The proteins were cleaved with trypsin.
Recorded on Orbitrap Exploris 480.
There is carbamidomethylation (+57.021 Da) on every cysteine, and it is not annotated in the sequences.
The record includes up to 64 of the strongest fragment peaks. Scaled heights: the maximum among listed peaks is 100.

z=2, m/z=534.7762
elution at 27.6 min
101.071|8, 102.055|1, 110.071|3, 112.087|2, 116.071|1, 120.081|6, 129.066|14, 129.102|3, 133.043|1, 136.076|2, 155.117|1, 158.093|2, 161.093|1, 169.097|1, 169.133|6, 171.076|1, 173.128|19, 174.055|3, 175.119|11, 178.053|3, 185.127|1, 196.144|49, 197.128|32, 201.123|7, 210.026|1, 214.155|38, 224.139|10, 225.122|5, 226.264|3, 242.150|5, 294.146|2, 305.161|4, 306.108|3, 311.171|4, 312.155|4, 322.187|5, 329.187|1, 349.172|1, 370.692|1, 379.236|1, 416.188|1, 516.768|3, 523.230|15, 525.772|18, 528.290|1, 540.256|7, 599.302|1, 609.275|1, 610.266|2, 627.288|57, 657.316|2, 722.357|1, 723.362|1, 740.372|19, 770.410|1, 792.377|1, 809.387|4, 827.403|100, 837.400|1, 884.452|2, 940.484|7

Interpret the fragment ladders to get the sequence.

The precursor's neutral mass is 1067.538 Da, given m/z 534.7762 and charge 2+.

With water plus a proton (19.018) as the starting point, the y ladder from the C-terminus reads:
y1 175.119: +156.101 = R
y2 322.187: +147.068 = F
y? 540.256: +218.069 = possibly A + M(+15.99), or M + S
y? 627.288: +87.032 = S
y? 740.372: +113.084 = L/I
y? 827.403: +87.031 = S
y? 940.484: +113.081 = L/I
End of the y ladder to MH+: 128.06 = Q

Partial sequence: QLSLS<218.069>FR. Each L may be isoleucine.

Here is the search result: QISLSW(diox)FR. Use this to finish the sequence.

218.069: W(diox), 218.069 by calculation
The whole peptide comes to 1067.540 Da, against 1067.538 measured.

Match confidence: 90%
Peak annotations: 827.403: y6+; 627.288: y4+; 214.155: a2+; 173.128: int(IS-CO); 740.372: y5+; 525.772: precursor-H2O++; 523.230: y3-NH3+; 175.119: y1+; 224.139: b2-H2O+; 101.071: a1+; 940.484: y7+; 201.123: int(IS); 540.256: y3+; 120.081: immonium F; 322.187: y2+; 242.150: b2+; 225.122: b2-NH3+; 311.171: b3-H2O+; 809.387: y6-H2O+; 312.155: b3-NH3+; 305.161: y2-NH3+; 306.108: int(SW(diox)); 158.093: y1-NH3+; 610.266: y4-NH3+; 112.087: immonium R-NH3; 370.692: y5++; 722.357: y5-H2O+; 609.275: y4-H2O+